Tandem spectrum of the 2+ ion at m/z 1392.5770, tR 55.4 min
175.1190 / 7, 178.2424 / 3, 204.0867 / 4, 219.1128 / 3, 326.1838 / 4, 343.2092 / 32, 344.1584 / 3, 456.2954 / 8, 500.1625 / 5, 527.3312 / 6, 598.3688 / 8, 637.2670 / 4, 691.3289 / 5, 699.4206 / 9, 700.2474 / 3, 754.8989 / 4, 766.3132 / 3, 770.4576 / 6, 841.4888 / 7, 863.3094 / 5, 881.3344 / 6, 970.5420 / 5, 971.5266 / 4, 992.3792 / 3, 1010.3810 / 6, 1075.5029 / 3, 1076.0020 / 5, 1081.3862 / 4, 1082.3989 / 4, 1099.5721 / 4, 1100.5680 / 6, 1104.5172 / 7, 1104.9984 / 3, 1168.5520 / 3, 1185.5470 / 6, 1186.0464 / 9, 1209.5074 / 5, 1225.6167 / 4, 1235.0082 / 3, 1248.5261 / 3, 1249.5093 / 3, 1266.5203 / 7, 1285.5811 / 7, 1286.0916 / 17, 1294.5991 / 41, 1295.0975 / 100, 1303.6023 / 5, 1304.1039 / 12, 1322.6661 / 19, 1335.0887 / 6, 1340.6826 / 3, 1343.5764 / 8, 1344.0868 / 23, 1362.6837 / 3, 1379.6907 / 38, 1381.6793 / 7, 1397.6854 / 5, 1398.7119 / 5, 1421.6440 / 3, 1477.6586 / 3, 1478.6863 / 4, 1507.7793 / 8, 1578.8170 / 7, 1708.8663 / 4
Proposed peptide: AFYGS[Phospho]EEDEAKGPGS[Phospho]EEAATAALPAR
Conf.: 99%
Modified residues: phosphorylation on S5 and phosphorylation on S15 | Formula: C112H172N30O49P2 | Calculated mass: 2783.1365 Da | Precursor error: +1.1 ppm | Matched intensity: 43% | Backbone bonds with an ion: 12 of 25 | Protein: AP-3 complex subunit beta-2 (Ap3b2, Q9JME5) | Taxon: Mus musculus | Precursor neutral mass: 2783.139 Da | Stretches of unproven order: A1-F2, Y3-K11, G12-S15, P24-A25
Fragment ions:
- y1, 175.1190
- b2, 219.1128
- y3-NH3, 326.1838
- y3, 343.2092
- y4, 456.2954
- y5, 527.3312
- y6, 598.3688
- b6-H3PO4, 637.2670
- y7, 699.4206
- b7-H3PO4, 766.3132
- y8, 770.4576
- y9, 841.4888
- b8-H3PO4, 881.3344
- y10, 970.5420
- b9-H3PO4, 1010.3810
- y11, 1099.5721
- b11-H3PO4, 1209.5074
- y13-H3PO4, 1225.6167
- b12-H3PO4, 1266.5203
- y14-H3PO4, 1322.6661
- p-H3PO4++, 1343.5764
- p-H3PO4++ iso1, 1344.0868
- y15-H3PO4, 1379.6907
- y15, 1477.6586
- y16-H3PO4, 1507.7793
- y17-H3PO4, 1578.8170

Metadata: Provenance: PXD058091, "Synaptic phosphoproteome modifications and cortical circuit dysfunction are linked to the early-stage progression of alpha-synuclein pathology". Taxon: Mus musculus. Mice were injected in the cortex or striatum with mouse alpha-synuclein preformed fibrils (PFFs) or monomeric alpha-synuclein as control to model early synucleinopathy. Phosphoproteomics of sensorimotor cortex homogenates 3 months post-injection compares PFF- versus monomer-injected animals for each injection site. Protease used: trypsin. How were the spectra acquired? On Orbitrap Fusion Lumos, using HCD.